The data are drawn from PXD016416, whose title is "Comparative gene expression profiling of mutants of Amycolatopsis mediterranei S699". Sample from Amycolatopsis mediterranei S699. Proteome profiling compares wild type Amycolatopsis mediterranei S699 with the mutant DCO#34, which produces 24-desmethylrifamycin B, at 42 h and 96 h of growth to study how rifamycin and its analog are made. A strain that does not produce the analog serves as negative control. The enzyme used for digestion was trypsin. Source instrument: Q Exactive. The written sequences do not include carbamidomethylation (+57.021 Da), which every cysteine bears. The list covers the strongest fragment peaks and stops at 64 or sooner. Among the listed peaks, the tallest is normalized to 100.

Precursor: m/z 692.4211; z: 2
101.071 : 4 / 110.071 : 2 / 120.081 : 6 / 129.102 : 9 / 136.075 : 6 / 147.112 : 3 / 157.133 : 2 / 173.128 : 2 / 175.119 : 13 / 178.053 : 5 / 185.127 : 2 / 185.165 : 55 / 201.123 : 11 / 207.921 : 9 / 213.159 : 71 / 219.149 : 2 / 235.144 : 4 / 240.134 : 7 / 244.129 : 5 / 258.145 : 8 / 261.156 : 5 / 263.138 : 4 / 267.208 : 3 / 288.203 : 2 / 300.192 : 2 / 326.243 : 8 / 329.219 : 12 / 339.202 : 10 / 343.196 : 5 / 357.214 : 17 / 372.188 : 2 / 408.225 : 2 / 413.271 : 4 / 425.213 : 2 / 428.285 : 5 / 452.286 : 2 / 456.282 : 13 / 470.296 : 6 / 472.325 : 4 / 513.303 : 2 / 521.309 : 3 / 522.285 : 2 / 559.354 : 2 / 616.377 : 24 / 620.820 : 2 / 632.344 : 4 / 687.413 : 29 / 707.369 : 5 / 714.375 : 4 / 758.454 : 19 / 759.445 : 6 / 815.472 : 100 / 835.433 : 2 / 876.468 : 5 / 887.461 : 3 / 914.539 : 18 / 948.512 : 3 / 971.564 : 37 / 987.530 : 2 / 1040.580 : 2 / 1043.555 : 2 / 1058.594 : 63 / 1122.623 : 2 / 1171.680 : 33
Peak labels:
y9 815.47
b2 213.16
y12 1058.59
a2 185.17
y11 971.56
y13 1171.68
y7 687.41
y6 616.38
y8 758.45
y10 914.54
int. VISG 357.21
y1 175.12
int. IS 201.12
b3 326.24
int. ISG 258.15
int. ISG-H2O 240.13
b5 470.30
int. SGV 244.13
b4 413.27
y4 472.33
int. AI-CO 157.13
y2 288.20
y5 559.35
int. VIS 300.19
int. IS-CO 173.13
b5-H2O 452.29
y12-H2O 1040.58
int. AI 185.13
Rank 1: IVISGVGAAGSAIIR
Match probability: 99%
Not ruled out: none in contention
Elemental formula: C61H110N18O18
Bond coverage: 12 of 14
Protein match: Malic enzyme (RAM_43745, A0A9R0UDR4)
Measured neutral mass: 1382.828 Da
Order not shown by the fragments: I1-V2, A12-I13